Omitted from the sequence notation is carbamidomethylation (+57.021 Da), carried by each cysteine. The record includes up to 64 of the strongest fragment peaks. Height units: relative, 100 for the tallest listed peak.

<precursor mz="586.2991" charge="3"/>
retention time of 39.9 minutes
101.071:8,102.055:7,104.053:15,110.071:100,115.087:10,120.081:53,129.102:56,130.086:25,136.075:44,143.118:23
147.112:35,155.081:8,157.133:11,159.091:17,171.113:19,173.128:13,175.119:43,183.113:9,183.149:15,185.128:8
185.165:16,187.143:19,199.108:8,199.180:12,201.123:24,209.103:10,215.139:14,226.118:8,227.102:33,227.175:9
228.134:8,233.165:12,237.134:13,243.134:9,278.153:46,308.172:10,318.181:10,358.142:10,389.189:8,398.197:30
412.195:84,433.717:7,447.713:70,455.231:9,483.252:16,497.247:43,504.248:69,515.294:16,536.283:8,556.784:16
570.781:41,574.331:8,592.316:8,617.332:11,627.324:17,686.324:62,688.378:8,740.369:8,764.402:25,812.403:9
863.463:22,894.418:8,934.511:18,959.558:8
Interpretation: ERWDVHAVFLPEMK
Estimated confidence: 99%
PTMs: none | Mass error: -0.7 ppm | Matched intensity: 69% | Backbone bonds with an ion: 8 of 13
Peak assignments:
102.055 a1
104.053 M immonium
110.071 H immonium
120.081 F immonium
129.102 y1-H2O
130.086 y1-NH3
143.118 internal AV-CO
147.112 y1
159.091 W immonium
171.113 internal AV
199.108 internal PE-CO
209.103 internal HA
227.102 internal PE
237.134 internal VH
278.153 y2
308.172 internal VHA
318.181 internal AVF
358.142 internal PEM
412.195 b6++
447.713 b7++
497.247 b8++
504.248 y4
536.283 y9++
570.781 b9++
617.332 y5
627.324 b10++
686.324 b5
740.369 b12++
764.402 y6
863.463 y7
894.418 b7
934.511 y8

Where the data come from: The digest was prepared with trypsin.